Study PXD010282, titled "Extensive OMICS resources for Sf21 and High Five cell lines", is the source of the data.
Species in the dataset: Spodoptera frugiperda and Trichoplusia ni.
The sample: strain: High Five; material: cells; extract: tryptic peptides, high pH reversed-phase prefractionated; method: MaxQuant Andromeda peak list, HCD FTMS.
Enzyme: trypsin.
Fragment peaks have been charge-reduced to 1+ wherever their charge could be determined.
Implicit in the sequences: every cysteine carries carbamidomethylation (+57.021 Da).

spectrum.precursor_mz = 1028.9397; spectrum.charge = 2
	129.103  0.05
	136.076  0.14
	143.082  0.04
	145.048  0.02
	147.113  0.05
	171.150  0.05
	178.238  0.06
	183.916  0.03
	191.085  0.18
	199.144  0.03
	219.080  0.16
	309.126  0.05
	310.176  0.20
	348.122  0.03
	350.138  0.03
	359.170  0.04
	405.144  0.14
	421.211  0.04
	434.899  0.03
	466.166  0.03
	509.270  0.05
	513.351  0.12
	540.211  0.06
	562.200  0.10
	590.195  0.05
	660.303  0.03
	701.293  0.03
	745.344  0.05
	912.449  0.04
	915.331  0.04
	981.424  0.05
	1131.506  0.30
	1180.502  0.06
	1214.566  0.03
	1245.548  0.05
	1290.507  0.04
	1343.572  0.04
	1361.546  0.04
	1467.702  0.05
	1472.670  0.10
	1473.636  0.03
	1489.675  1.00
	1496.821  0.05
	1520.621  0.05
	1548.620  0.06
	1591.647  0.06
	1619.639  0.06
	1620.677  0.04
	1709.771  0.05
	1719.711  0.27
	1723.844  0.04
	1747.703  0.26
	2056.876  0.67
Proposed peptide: SMEGYPFNPCLTEAQYK, carrying a sodium ion in place of a proton (+21.982 Da) at an undetermined site
ID confidence: 90%
Could also be: none
Measured neutral mass: 2055.865 Da
Assigned peaks: [(129.103, "y1-18"), (136.076, "immonium Y"), (147.113, "y1"), (191.085, "a2"), (219.080, "b2"), (310.176, "y2"), (348.122, "b3"), (359.170, "int(PFN)"), (405.144, "b4"), (421.211, "y3-17"), (509.270, "y4"), (660.303, "y5"), (745.344, "y12^2"), (1131.506, "y9"), (1245.548, "y10"), (1472.670, "y12-17"), (1489.675, "y12"), (1520.621, "a13"), (1548.620, "b13"), (1591.647, "a14"), (1619.639, "b14"), (1709.771, "y14"), (1719.711, "a15"), (1747.703, "b15"), (2056.876, "precursor")]